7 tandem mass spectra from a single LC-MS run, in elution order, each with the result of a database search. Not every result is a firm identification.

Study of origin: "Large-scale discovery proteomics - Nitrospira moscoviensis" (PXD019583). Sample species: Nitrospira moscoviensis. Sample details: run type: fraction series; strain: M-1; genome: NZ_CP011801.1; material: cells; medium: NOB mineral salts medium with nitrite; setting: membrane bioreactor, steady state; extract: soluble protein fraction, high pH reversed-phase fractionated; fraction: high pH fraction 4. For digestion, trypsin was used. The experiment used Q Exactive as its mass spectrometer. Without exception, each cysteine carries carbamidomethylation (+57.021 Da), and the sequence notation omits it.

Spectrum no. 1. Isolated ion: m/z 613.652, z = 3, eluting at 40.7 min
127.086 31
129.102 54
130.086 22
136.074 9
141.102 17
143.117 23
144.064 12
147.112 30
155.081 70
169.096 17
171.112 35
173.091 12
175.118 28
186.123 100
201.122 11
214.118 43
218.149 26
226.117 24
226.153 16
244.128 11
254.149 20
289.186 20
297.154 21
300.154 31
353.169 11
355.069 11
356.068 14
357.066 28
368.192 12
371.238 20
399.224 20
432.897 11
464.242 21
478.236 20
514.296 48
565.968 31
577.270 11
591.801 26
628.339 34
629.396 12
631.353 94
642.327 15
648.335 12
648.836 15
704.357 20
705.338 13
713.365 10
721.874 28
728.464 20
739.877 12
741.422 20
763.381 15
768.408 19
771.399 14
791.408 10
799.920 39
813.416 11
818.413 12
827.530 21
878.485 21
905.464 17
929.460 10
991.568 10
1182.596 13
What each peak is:
| m/z | ion |
|---|---|
| 175.118 | y1 |
| 371.238 | y3 |
| 186.123 | y3²⁺ |
| 631.353 | y5 |
| 768.408 | y6 |
| 905.464 | y7 |
| 648.335 | y10²⁺ |
| 763.381 | y12²⁺ |
| 214.118 | b2 |
| 136.074 | immonium Y |
| 648.836 | y10²⁺ iso1 |
ID: NVVTEFKDHHPYPVR picked at isotope +1
Certainty: good
Competing matches: none
Calculated mass: 1836.9271 Da | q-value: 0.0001 | Observed mass: 1837.934 Da (M+1 peak)

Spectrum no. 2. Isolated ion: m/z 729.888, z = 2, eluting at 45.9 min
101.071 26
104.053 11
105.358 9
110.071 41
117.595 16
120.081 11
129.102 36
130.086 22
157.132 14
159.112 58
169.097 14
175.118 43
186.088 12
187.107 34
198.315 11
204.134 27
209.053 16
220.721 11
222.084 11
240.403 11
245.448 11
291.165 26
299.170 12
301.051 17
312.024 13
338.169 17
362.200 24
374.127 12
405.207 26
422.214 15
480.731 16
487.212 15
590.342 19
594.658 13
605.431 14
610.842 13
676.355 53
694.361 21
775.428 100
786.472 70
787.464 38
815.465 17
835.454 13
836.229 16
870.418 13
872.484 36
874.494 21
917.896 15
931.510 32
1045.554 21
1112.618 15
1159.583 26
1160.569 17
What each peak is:
| m/z | ion |
|---|---|
| 175.118 | y1 |
| 405.207 | y3 |
| 676.355 | y6 |
| 775.428 | y7 |
| 874.494 | y8 |
| 931.510 | y9 |
| 1045.554 | y10 |
| 299.170 | b3 |
| 101.071 | immonium Q |
ID: IGQNNGVVSAITER picked at isotope +1
Certainty: firm
Competing matches: none
Calculated mass: 1456.7634 Da | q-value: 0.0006 | Observed mass: 1457.761 Da (M+1 peak)

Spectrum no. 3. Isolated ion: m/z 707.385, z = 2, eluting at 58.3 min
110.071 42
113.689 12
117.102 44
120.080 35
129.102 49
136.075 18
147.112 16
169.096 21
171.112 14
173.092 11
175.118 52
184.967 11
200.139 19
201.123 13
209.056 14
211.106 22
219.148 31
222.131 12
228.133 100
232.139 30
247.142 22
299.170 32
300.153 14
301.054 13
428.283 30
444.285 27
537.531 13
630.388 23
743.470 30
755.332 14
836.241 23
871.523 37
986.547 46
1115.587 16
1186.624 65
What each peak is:
| m/z | ion |
|---|---|
| 175.118 | y1 |
| 232.139 | y2 |
| 444.285 | y4 |
| 630.388 | y6 |
| 743.470 | y7 |
| 871.523 | y8 |
| 986.547 | y9 |
| 1115.587 | y10 |
| 1186.624 | y11 |
| 228.133 | b2 |
| 299.170 | b3 |
| 211.106 | b2-NH3 |
| 200.139 | a2 |
ID: VQAEN(deam)QLSVLVGR
Certainty: firm
Competing matches: none
Calculated mass: 1412.7623 Da | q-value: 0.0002 | Observed mass: 1412.755 Da

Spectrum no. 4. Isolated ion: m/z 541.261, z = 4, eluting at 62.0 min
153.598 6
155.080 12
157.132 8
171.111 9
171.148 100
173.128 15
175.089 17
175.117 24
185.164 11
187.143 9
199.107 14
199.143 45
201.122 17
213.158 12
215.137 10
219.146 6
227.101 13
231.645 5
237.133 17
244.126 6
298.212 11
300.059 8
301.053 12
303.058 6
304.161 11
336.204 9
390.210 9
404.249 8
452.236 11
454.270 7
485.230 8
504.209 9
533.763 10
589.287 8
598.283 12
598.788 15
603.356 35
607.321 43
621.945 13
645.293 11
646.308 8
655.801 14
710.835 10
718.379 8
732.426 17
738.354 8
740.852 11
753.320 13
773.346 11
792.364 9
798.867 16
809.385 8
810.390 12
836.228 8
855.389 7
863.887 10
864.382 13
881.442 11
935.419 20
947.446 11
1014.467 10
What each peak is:
| m/z | ion |
|---|---|
| 175.117 | y1 |
| 304.161 | y2 |
| 452.236 | y7²⁺ |
| 533.763 | y8²⁺ |
| 598.283 | y9²⁺ |
| 655.801 | y10²⁺ |
| 740.852 | y12²⁺ |
| 863.887 | y14²⁺ |
| 621.945 | y15³⁺ |
| 199.143 | b2 |
| 298.212 | b3 |
| 738.354 | b7 |
| 645.293 | y5-NH3 |
| 773.346 | y6-NH3 |
| 589.287 | y9-H2O²⁺ |
| 171.148 | a2 |
| 336.204 | int VVH |
| 598.788 | y9²⁺ iso1 |
| 864.382 | y14²⁺ iso1 |
ID: VVVHMDGLDEYLQSDRER picked at isotope +1
Certainty: firm
Competing matches: none
Calculated mass: 2160.0270 Da | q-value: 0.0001 | Observed mass: 2161.015 Da (M+1 peak)

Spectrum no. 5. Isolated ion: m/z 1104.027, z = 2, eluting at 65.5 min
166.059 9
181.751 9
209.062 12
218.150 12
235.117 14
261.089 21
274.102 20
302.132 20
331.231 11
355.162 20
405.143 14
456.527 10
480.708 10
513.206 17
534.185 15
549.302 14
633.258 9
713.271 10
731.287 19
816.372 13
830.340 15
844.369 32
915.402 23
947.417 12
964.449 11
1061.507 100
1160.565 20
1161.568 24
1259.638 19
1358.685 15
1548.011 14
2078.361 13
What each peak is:
| m/z | ion |
|---|---|
| 218.150 | y2 |
| 331.231 | y3 |
| 549.302 | y5 |
| 964.449 | y8 |
| 1061.507 | y9 |
| 1160.565 | y10 |
| 1259.638 | y11 |
| 1358.685 | y12 |
| 302.132 | b3 |
| 633.258 | b6 |
| 947.417 | b10 |
| 355.162 | b4-H2O |
| 830.340 | b9-H2O |
| 235.117 | int PH |
| 261.089 | int ME |
| 274.102 | int DSA |
| 405.143 | int DSAM |
| 513.206 | int PHYD |
| 1161.568 | y10 iso1 |
ID: VDSAMESGAVVVPHYDSMIAK picked at isotope +1
Certainty: good
Competing matches: none
Calculated mass: 2205.0446 Da | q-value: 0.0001 | Observed mass: 2206.039 Da (M+1 peak)

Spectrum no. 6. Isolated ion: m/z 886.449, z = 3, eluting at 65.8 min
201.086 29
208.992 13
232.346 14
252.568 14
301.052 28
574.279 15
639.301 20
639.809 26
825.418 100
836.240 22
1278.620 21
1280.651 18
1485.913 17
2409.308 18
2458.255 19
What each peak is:
| m/z | ion |
|---|---|
| 825.418 | y7 |
| 1280.651 | y11 |
| 201.086 | b2 |
| 639.301 | b11²⁺ |
ID: AELEQEVHNNLVLNEVPTHDLSR picked at isotope +1
Certainty: tentative
Competing matches: none
Observed mass: 2656.325 Da (M+1 peak)

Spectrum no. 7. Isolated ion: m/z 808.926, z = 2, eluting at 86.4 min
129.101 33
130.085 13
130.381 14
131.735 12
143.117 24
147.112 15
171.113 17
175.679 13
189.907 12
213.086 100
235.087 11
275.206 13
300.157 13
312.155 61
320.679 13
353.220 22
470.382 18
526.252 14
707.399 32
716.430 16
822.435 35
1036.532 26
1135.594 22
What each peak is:
| m/z | ion |
|---|---|
| 147.112 | y1 |
| 707.399 | y7 |
| 822.435 | y8 |
| 1036.532 | y10 |
| 1135.594 | y11 |
| 171.113 | b2 |
| 129.101 | y1-H2O |
| 130.085 | y1-NH3 |
| 143.117 | a2 |
| 312.155 | int PDV |
| 526.252 | int PDVVD |
ID: GLPDVVDVN(deam)SIGGFVK
Certainty: good
Competing matches: none
Calculated mass: 1615.8457 Da | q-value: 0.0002 | Observed mass: 1615.837 Da